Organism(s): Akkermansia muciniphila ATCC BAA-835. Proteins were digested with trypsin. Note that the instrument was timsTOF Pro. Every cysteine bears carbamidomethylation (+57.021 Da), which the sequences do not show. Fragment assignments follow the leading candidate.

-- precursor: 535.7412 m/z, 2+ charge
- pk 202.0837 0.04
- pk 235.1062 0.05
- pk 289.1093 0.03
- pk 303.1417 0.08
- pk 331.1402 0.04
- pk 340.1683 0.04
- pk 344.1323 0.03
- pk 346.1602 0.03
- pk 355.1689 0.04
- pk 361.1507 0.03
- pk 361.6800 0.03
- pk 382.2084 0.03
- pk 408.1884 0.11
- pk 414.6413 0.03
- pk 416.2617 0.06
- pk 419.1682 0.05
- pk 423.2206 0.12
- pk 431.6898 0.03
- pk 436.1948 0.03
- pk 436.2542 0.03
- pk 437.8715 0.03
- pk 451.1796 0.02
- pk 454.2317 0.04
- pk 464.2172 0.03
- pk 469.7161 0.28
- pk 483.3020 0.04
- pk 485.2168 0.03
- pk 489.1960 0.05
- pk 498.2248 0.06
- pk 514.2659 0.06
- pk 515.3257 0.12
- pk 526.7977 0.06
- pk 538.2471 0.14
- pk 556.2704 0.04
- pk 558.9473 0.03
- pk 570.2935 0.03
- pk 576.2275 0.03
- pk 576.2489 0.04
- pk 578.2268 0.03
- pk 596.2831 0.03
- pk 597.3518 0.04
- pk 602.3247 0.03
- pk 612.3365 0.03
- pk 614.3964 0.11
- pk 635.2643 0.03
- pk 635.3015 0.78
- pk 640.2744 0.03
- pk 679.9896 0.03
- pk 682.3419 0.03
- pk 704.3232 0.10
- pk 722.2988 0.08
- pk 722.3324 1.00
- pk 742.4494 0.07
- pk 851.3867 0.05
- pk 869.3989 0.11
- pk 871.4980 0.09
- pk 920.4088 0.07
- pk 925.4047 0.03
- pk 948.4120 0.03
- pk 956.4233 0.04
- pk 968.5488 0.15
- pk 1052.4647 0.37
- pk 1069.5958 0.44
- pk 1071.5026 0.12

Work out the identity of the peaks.
423.22 → y3 +FEK
538.25 → y4 +D
635.30 → y5 +P
722.33 → y6 +S
869.40 → y7 +F
956.42 → y8 +S
202.08 → b3 +GGS
704.32 → y6-H2O
851.39 → y7-H2O
469.72 → y8-H2O++
498.22 → y9-H2O++
331.14 → b4-H2O
235.11 → internal SF
489.20 → internal PDFE

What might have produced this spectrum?
GGSFSPDFEK (very high)
Probable second peptide in the scan: TPEQVVGAIR [z=2] - y4 416.26, y5 515.33, y6 614.40, y7 742.45, y8 871.50, y9 968.55